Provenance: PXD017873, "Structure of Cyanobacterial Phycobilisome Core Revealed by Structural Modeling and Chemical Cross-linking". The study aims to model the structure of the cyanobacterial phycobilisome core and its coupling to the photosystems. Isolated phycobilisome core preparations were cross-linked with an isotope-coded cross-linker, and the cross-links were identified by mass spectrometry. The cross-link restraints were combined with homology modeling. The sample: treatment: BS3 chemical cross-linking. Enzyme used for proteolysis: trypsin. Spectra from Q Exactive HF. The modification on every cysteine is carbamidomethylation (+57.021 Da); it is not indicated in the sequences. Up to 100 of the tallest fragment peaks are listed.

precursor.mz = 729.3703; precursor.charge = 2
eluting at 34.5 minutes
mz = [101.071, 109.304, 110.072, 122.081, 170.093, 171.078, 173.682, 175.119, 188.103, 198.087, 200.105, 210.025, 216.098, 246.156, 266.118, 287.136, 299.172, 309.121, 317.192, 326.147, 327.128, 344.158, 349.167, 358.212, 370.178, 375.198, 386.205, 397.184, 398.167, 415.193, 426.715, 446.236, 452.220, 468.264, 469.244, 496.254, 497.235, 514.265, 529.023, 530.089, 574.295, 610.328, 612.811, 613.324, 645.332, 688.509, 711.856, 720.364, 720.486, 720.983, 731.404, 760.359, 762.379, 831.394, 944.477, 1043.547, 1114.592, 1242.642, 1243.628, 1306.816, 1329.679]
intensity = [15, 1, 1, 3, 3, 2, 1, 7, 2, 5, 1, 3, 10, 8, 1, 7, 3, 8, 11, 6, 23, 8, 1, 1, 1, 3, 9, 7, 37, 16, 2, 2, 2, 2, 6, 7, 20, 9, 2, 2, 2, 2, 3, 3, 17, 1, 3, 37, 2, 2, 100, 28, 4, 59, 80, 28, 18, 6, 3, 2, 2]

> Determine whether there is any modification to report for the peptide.
No reportable modification.

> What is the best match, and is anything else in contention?
QSQAVIADAQAEAR, 99%

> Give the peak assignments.
101.071 a(1), 175.119 y(1), 188.103 a(2), 198.087 b(2)-H2O, 200.105 int. QA, 216.098 b(2), 246.156 y(2), 287.136 int. SQA, 299.172 int. QAV, 326.147 b(3)-H2O, 327.128 b(3)-NH3, 344.158 b(3), 375.198 y(3), 386.205 int. SQAV, 397.184 b(4)-H2O, 398.167 b(4)-NH3, 415.193 b(4), 446.236 y(4), 496.254 b(5)-H2O, 497.235 b(5)-NH3, 514.265 b(5), 574.295 y(5), 610.328 b(6)-NH3, 645.332 y(6), 720.364 precursor-H2O^2, 760.359 y(7), 831.394 y(8), 944.477 y(9), 1043.547 y(10), 1114.592 y(11), 1242.642 y(12), 1329.679 y(13)

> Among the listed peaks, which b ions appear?
b2, b3, b4 and b5.

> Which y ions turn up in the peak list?
y1, y2, y3, y4, y5, y6, y7, y8, y9, y10, y11, y12 and y13.